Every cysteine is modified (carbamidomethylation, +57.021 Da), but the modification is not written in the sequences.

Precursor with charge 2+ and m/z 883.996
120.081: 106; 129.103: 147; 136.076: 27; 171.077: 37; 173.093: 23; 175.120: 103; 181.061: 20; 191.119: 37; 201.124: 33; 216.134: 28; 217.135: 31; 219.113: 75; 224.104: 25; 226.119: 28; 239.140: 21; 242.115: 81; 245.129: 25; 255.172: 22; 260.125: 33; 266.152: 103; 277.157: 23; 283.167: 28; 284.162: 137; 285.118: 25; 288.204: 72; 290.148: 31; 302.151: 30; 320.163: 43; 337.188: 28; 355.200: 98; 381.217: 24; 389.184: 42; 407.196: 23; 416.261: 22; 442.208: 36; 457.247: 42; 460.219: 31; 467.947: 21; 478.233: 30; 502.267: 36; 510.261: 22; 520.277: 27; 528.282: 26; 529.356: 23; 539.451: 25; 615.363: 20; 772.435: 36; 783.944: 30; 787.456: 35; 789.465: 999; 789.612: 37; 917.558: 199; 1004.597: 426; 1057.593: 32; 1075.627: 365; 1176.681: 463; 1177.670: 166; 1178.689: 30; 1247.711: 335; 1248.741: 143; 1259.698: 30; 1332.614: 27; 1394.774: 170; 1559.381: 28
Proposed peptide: LSTAFATASKPYLQLR (99%)
Modified residues: none | Chemical formula: C81H131N21O23 | Intensity explained: 75% | Cleavages seen: 11 of 15 | Source protein: TBC1 domain family member 25 (TBC1D25, Q3MII6) | Position in protein: 106-121 | Organism: Homo sapiens | Measured neutral mass: 1765.977 Da | Residues the ladder does not order: L1-S2, T3-A4, P11-L13
What each peak is: immonium F 120.081, immonium Y 136.076, internal-TA 173.093, y(1) 175.120, internal-AF-CO 191.119, b(2) 201.124, internal-SK 216.134, internal-AF 219.113, internal-STA-H2O 242.115, internal-STA 260.125, internal-YL 277.157, b(3)-H2O 284.162, y(2) 288.204, internal-AFA 290.148, internal-TAF-H2O 302.151, internal-TAF 320.163, b(4)-H2O 355.200, internal-STAF 407.196, y(3) 416.261, b(5)-H2O 502.267, b(5) 520.277, y(11)-H2O^2 615.363, y(6)-NH3 772.435, y(14)^2 783.944, y(6) 789.465, y(7) 917.558, y(8) 1004.597, y(9) 1075.627, y(10) 1176.681, y(11) 1247.711, y(12) 1394.774

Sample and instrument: The sample was prepared from Homo sapiens. Peptides were fragmented with HCD.